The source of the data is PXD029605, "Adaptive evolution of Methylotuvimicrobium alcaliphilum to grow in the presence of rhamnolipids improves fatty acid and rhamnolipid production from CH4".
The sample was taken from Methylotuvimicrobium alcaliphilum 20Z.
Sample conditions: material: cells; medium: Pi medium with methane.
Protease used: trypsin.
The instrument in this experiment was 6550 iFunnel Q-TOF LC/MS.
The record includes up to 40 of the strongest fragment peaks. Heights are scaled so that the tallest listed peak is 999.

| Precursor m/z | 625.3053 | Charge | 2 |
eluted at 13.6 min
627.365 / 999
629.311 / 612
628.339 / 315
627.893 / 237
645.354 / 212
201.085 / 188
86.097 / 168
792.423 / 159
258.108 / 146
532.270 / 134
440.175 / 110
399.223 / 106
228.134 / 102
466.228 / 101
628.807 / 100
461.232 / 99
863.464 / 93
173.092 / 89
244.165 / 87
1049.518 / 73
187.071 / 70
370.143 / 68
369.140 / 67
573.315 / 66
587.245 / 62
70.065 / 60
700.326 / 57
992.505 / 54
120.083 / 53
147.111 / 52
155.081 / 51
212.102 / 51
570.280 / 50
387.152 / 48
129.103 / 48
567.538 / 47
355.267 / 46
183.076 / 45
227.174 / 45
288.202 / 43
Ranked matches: {"EAGEAFLAENAK": "99%"}
PTMs: none
Monoisotopic mass: 1248.5986 Da
Precursor mass error: -2.1 ppm
Bonds covered: 8 of 11
Protein match: Peptidyl-prolyl cis-trans isomerase (MEALZ_3147, G4T370)
Protein positions: 35-46
Taxon: Methylotuvimicrobium alcaliphilum
Precursor neutral mass: 1248.596 Da
Residues whose order the peaks leave open: E1-A2, E9-A11
Peak identities: 86.097 -> L/I immonium | 120.083 -> F immonium | 129.103 -> y1-18 | 147.111 -> y1 | 173.092 -> a2 | 183.076 -> b2-18 | 187.071 -> int(GE) | 201.085 -> b2 | 258.108 -> b3 | 369.140 -> b4-18 | 387.152 -> b4 | 440.175 -> b5-18 | 461.232 -> y4 | 532.270 -> y5 | 587.245 -> b6-18 | 628.339 -> y6-17 | 645.354 -> y6 | 700.326 -> b7-18 | 792.423 -> y7 | 863.464 -> y8 | 992.505 -> y9 | 1049.518 -> y10